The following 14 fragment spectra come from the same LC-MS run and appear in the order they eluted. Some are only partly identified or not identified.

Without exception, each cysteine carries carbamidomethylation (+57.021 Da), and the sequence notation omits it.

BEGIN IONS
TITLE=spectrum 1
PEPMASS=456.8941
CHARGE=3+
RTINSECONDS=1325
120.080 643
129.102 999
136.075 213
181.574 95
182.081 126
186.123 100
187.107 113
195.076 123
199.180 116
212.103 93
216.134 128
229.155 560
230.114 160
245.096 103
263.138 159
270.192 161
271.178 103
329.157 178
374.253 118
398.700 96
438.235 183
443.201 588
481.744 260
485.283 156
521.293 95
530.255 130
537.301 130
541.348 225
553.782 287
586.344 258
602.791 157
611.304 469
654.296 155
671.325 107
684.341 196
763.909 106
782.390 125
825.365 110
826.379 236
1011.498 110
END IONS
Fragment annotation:
ion	m/z
y2	229.155
b3	329.157
b4	443.201
b6	654.296
b7	782.390
Candidates:
1. RGDNPNKPM(+15.99)NPL: fairly confident, 90%

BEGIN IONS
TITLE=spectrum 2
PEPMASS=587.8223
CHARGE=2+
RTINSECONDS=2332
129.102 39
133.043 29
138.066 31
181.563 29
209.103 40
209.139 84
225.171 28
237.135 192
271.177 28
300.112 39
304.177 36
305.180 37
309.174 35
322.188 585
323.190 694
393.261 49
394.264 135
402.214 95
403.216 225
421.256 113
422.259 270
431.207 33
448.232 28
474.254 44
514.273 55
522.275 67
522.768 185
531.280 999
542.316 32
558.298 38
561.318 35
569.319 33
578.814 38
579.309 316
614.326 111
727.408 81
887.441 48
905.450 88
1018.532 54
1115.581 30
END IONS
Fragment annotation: no ion series assigned
Candidates: none found

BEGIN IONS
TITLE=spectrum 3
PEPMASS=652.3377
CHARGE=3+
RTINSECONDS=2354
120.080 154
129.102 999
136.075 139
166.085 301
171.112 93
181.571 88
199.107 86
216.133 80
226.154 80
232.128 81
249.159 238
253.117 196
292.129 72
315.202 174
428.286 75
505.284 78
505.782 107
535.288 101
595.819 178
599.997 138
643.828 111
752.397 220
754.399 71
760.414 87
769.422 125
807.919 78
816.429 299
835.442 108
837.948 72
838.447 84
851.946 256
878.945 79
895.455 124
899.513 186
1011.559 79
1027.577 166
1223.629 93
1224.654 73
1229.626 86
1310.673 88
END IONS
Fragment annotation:
ion	m/z
imm. F	120.080
y1	166.085
a2	171.112
b2	199.107
y2	253.117
b14(2+)	752.397
b15-NH3(2+)	807.919
b15(2+)	816.429
y15(2+)	835.442
b16(2+)	851.946
y16(2+)	878.945
b17(2+)	895.455
y11	1229.626
Candidates:
1. TPSQSPKPEVRAPQQASF: fairly confident, 90%

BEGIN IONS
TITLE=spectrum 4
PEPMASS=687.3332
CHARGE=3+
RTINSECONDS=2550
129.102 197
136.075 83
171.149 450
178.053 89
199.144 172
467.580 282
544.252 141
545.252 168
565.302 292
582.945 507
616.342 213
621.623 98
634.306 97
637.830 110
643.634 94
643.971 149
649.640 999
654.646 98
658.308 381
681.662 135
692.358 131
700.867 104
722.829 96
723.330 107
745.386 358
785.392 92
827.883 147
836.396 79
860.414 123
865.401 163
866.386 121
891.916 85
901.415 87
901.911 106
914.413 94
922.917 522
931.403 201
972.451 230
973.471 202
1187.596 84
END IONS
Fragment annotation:
ion	m/z
a2	171.149
b2	199.144
b9(2+)	544.252
y9(2+)	565.302
y14(3+)	582.945
y5	616.342
b11(2+)	658.308
prec-NH3(3+)	681.662
y11-NH3(2+)	692.358
y11(2+)	700.867
b12(2+)	722.829
b12(2+) iso1	723.330
y6	745.386
y13-NH3(2+)	785.392
b14-NH3(2+)	827.883
b14(2+)	836.396
y7	860.414
y14-NH3(2+)	865.401
b15-NH3(2+)	891.916
y15-NH3(2+)	922.917
b8	931.403
y16-NH3(2+)	972.451
Candidates:
1. VVDCADRDRIDEARQEL: confident, 99%

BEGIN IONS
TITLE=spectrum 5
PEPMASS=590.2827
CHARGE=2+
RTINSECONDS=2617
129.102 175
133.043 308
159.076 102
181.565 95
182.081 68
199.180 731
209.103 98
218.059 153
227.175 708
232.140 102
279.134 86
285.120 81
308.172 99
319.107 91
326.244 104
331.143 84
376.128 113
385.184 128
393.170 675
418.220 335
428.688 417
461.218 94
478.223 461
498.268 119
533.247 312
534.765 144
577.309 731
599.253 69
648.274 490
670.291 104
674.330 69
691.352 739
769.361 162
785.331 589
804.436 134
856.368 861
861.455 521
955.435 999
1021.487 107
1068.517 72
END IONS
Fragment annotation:
ion	m/z
imm. C(cam)	133.043
b2	159.076
b3	319.107
internal CGI	331.143
b4	376.128
y5	577.309
y6-NH3	674.330
y6	691.352
y7	804.436
y8	861.455
y9	1021.487
Candidates:
1. TGCGINPARSF: confident, 99%

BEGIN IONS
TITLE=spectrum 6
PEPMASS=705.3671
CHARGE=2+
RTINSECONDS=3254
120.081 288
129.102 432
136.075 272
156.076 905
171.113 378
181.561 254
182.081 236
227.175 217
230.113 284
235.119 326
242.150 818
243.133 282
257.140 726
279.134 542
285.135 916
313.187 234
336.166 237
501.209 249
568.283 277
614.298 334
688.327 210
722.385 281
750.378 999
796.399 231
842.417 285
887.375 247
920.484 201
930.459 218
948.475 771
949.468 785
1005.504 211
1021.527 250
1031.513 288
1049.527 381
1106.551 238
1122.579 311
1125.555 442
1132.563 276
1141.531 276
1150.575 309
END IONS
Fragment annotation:
ion	m/z
imm. Y	136.075
y2-H2O	242.150
y2-NH3	243.133
a6	722.385
b6	750.378
a8	920.484
b8-H2O	930.459
b8	948.475
a9	1021.527
b9-H2O	1031.513
b9	1049.527
a10	1122.579
b10-H2O	1132.563
b10	1150.575
Candidates:
1. SLERYTPTTTQL: fairly confident, 90%

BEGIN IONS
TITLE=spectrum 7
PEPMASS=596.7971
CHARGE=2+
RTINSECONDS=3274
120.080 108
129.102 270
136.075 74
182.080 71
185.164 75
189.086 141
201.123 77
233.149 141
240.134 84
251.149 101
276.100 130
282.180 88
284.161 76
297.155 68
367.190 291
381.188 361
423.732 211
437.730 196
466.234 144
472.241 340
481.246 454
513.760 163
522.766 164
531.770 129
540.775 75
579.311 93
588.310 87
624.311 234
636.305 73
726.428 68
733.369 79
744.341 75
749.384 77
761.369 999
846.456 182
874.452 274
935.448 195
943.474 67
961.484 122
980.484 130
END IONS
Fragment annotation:
ion	m/z
b3-H2O	240.134
b4-H2O	297.155
y5	636.305
y6	749.384
y8	935.448
Candidates:
1. GSIGEIESCKL: fairly confident, 90%

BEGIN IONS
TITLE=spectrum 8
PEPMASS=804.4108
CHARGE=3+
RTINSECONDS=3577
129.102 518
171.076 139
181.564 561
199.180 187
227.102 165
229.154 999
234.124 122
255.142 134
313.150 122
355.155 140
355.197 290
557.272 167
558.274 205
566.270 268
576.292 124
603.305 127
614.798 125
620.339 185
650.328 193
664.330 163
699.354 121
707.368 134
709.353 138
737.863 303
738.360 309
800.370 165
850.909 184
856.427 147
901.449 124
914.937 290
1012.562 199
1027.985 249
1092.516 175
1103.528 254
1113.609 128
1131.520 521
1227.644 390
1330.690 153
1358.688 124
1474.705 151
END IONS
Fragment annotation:
ion	m/z
y2	229.154
internal PEK	355.197
b10(2+)	566.270
b11(2+)	614.798
b12(2+)	664.330
internal PEQPEK	709.353
b13(2+)	737.863
b13(2+) iso1	738.360
b7	800.370
b15(2+)	850.909
b16(2+)	914.937
b18(2+)	1027.985
b10	1131.520
b13	1474.705
Candidates:
1. GCVPTREPPHPVFPEQPEKPL: fairly confident, 90%

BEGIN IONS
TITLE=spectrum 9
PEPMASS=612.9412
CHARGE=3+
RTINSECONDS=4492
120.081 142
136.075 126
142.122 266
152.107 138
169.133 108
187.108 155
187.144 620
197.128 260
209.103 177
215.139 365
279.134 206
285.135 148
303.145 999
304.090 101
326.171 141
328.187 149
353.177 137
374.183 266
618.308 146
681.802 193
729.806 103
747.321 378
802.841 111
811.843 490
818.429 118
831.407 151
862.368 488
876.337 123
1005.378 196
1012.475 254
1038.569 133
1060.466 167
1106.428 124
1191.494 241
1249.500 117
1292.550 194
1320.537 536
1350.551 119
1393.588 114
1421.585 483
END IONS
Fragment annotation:
ion	m/z
imm. F	120.081
a2	187.144
b2-H2O	197.128
internal AH	209.103
b2	215.139
y2-H2O	285.135
y2	303.145
b3-H2O	326.171
y3	374.183
y5	618.308
y11(2+)	681.802
y12(2+)	747.321
y13-H2O(2+)	802.841
y13(2+)	811.843
y14(2+)	862.368
b11	1350.551
Candidates:
1. LTEMCERSPDMLAHF: confident, 99%

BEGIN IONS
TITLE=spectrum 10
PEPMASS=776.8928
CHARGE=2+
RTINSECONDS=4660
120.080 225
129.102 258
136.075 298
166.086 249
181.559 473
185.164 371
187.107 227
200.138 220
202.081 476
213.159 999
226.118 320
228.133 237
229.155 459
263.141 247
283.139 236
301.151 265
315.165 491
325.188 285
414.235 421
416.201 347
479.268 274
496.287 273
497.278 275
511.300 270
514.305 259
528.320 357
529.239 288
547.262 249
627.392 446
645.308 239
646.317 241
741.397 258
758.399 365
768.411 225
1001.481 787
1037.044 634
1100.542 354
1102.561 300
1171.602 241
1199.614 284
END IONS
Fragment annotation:
ion	m/z
imm. F	120.080
y1	166.086
b6	741.397
b8	1001.481
b9	1100.542
b10	1199.614
Candidates:
1. NRIQTQMEVVSTF: fairly confident, 90%

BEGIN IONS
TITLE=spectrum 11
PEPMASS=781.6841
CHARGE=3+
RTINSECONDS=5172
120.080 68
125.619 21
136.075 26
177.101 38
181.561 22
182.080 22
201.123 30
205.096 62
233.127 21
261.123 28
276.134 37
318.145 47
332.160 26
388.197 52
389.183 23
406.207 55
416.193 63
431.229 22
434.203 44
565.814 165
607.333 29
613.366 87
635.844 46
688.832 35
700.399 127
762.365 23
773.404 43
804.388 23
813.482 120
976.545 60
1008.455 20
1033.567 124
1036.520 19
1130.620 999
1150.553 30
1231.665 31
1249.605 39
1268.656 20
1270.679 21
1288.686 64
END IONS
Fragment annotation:
ion	m/z
imm. F	120.080
imm. Y	136.075
y1	182.080
b12(2+)	688.832
b13(2+)	762.365
b14-NH3(2+)	804.388
b9	1036.520
b10	1150.553
Candidates:
1. RNEGIDLTHNPEFTTCEFY: fairly confident, 90%

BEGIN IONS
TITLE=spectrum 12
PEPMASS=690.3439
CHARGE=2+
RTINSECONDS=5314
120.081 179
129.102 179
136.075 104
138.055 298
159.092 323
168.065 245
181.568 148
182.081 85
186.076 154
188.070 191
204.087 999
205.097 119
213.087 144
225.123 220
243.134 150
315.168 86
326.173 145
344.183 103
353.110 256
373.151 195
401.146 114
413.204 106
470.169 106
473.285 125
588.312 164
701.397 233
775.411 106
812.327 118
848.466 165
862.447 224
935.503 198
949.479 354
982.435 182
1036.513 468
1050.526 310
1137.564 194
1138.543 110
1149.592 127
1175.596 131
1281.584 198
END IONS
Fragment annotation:
ion	m/z
imm. W	159.092
y1	205.097
b2-H2O	225.123
b2	243.134
b3-H2O	326.173
b3	344.183
b4-H2O	413.204
y6	775.411
y7	862.447
y8	949.479
y9	1036.513
y10	1137.564
b11	1175.596
Candidates:
1. (+42.01)-SLTSSSSVRVEW: confident, 99%

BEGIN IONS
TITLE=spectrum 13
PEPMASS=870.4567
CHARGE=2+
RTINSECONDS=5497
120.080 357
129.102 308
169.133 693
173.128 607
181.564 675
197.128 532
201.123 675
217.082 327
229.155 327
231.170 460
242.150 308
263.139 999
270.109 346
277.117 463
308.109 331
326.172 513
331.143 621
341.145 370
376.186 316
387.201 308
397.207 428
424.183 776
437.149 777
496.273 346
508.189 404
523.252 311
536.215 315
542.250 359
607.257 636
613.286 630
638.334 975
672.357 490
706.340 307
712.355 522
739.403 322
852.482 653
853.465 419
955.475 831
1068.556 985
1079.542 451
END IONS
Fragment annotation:
ion	m/z
b2	217.082
y2	231.170
internal PDG	270.109
internal PVE	326.172
internal PDGA	341.145
internal PVEA	397.207
b5	542.250
b6	613.286
y7	672.357
b7	712.355
b9	955.475
b10	1068.556
Candidates:
1. TDPVEAVKDIPDGATVL: fairly confident, 90%

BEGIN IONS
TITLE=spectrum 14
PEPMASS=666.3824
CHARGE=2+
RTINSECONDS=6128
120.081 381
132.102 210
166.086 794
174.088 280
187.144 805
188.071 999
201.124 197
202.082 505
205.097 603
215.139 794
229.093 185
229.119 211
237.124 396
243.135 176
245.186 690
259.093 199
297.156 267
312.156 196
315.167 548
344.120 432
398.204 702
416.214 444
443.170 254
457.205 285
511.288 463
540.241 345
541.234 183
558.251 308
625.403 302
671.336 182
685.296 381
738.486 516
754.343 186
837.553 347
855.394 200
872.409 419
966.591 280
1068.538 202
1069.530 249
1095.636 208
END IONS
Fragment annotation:
ion	m/z
imm. F	120.081
y1	166.086
y2	237.124
b6	625.403
b7	738.486
b8	837.553
b9	966.591
b10	1095.636
Candidates:
1. VGKLQVLVEEAF: confident, 99%

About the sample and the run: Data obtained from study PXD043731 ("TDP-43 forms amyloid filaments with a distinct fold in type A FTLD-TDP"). Sample species: Homo sapiens. Protease: chymotrypsin. Instrument = Orbitrap Eclipse; fragmentation = HCD.